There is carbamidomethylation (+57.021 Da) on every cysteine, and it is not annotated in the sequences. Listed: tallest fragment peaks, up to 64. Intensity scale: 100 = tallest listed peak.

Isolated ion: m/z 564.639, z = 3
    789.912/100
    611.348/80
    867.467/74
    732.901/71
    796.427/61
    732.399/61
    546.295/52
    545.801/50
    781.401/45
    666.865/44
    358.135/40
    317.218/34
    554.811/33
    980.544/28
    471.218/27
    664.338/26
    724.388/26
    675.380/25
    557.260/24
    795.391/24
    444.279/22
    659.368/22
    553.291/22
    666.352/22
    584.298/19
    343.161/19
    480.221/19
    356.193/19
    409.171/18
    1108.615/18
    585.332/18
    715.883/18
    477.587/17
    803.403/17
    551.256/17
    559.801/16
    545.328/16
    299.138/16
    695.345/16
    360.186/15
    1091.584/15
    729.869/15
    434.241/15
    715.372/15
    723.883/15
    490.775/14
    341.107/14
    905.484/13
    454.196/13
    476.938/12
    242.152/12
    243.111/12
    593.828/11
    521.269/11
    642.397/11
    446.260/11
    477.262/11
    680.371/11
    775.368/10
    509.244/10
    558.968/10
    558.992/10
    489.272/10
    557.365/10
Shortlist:
  LDNQIQIAHNVEIGK (confidence 0.99)
Mods: none
Calculated mass: 1690.9002 Da
Measured neutral mass: 1690.895 Da
Order not fixed by the main ion series: I13-K15
Fragment ions: 789.91 y14^2; 611.35 y11^2; 867.47 y8; 732.90 y13^2+i; 796.43 y7; 732.40 y13^2; 546.30 y10-NH3^2; 545.80 y10-H2O^2; 781.40 y14-NH3^2; 666.87 y12-NH3^2; 358.14 internal-DNQ; 317.22 y3; 554.81 y10^2; 980.54 y9; 471.22 b4; 675.38 y12^2; 659.37 y6; 584.30 b5; 343.16 b3; 480.22 internal-HNVE; 356.19 internal-NQI; 1108.62 y10; 545.33 y5; 1091.58 y10-NH3; 434.24 y8^2; 723.88 y13-NH3^2; 490.78 y9^2; 454.20 b4-NH3; 446.26 y4; 558.97 precursor-NH3^3

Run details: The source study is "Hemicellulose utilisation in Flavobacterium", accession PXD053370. Sample origin: Flavobacterium sp. F52. Sample conditions: material: whole cells; medium: minimal A medium with glucose. The proteins were cleaved with trypsin. The instrument used was Orbitrap Fusion.